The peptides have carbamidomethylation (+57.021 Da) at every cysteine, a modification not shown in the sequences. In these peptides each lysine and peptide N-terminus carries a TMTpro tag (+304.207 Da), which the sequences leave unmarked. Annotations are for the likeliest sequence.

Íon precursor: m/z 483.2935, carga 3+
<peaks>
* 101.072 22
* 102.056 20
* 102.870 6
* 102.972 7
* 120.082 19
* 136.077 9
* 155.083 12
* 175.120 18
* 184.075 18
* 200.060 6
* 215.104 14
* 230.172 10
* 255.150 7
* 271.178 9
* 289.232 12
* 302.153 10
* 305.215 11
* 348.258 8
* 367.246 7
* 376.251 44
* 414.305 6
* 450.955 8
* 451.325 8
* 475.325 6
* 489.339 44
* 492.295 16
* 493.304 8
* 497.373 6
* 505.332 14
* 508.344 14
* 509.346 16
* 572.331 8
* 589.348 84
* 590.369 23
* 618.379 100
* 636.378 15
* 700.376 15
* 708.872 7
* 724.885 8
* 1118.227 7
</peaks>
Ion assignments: 101.072 -> immonium Q, 102.056 -> immonium E, 120.082 -> immonium F, 155.083 -> internal-PG, 175.120 -> y1, 271.178 -> y2-NH3, 302.153 -> internal-PGF, 305.215 -> cleaved tag, 348.258 -> a1, 376.251 -> b1, 489.339 -> b2, 492.295 -> y4, 589.348 -> y5, 618.379 -> b3, 700.376 -> y6-NH3
Candidates:
1. ALEIQPGFIR - 99%
Modifications: only the fixed ones
Chemical formula: C61[13C]7H111N15[15N]2O17
Explained intensity: 63%
Backbone bonds with an ion: 6 of 9
Protein: PEX5-related protein (Pex5l, Q8C437)
Neutral mass: 1446.859 Da
Residues whose order the peaks leave open: I4-Q5, G7-I9

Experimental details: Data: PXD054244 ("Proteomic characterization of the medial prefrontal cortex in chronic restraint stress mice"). Organism of origin: Mus musculus. The digestion used trypsin. Spectrometer: Orbitrap Fusion Lumos.